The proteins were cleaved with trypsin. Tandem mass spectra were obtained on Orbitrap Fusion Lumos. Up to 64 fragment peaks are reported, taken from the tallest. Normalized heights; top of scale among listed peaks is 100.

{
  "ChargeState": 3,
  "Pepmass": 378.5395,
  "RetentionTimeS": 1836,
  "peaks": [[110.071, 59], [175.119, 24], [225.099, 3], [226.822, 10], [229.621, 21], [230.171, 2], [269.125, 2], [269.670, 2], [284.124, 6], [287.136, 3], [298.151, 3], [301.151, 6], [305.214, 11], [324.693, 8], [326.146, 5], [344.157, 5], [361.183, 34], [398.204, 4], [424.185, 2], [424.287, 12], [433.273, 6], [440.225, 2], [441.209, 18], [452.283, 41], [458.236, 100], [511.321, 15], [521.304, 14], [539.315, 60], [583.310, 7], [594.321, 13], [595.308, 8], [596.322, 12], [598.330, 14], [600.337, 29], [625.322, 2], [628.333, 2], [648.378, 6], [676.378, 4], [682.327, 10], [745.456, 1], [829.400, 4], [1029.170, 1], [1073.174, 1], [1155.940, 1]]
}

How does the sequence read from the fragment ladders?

The precursor m/z of 378.5395 at charge 3+ translates to a neutral mass of 1132.597 Da.

Series: y; read from: C-terminus; start: water plus a proton (19.018):
y1 175.119: +156.101 = R
y? 361.183: +186.064 = tentatively W, or A + D, or E + G, order unknown
y? 458.236: +97.053 = P
y? 682.327: +224.091 = tentatively H + S, order unknown
Gap between the last y ion and the whole peptide (MH+): 451.28 = F with the terminal +304.21

b series, read from the N-terminus, beginning at a proton (1.007):
b1 452.283: +451.276 = F with the terminal +304.21
b2 539.315: +87.032 = S
b3 676.378: +137.063 = H

So far the sequence reads [TMTpro]-FSHP<gap 186.064>R, with masses in place of the unread parts.

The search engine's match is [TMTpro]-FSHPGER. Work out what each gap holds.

GE accounts for the 186.064 gap (calc. 186.064).
The whole peptide comes to 1132.595 Da, against 1132.597 measured.

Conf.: 0.98
Identified fragments:
immonium H	110.071
y1	175.119
int(SH)	225.099
y4(2+)	229.621
int(PGE)	284.124
y2-17	287.136
y5(2+)	298.151
tag ion	305.214
y3-17	344.157
y3	361.183
a1	424.287
y4-18	440.225
y4-17	441.209
b1	452.283
y4	458.236
a2	511.321
b2-18	521.304
b2	539.315
a3	648.378
b3	676.378
y6	682.327